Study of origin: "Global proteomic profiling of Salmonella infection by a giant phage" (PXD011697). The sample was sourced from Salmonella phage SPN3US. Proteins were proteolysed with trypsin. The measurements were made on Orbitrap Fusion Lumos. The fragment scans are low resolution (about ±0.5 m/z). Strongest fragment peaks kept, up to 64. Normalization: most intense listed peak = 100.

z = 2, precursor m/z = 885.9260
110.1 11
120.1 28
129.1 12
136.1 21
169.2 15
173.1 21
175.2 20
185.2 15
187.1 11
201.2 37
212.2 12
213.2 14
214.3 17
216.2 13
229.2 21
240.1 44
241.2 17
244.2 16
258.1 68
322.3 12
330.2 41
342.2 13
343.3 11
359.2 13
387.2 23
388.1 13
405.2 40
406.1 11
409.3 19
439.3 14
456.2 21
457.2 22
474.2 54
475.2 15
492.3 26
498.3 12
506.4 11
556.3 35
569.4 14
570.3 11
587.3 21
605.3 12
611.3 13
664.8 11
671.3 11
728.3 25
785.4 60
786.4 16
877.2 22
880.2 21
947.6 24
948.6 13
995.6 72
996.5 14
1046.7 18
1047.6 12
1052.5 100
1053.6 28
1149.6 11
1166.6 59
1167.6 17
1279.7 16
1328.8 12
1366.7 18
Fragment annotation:
  120.1 immonium F
  175.2 y1+
  240.1 b2-H2O+
  258.1 b2+
  322.3 y2+
  387.2 b3-H2O+
  405.2 b3+
  406.1 b3+ 13C
  409.3 y3+
  474.2 b4-H2O+
  492.3 b4+
  498.3 y9++
  556.3 y4+
  587.3 b5-H2O+
  605.3 b5+
  671.3 y5+
  728.3 y6+
  785.4 y7+
  786.4 y7+ 13C
  995.6 y9+
  996.5 y9+ 13C
  1052.5 y10+
  1053.6 y10+ 13C
  1166.6 y11+
  1167.6 y11+ 13C
  1279.7 y12+
  1366.7 y13+
First choice: [+42.0106]-TNFSLNGPLGGDFSFR
P(correct): 85%
Alternatives: -
Modifications: acetylation on the N-terminus | Theoretical neutral mass: 1769.8373 Da | Precursor mass error: +0.1 ppm | Observed mass: 1769.837 Da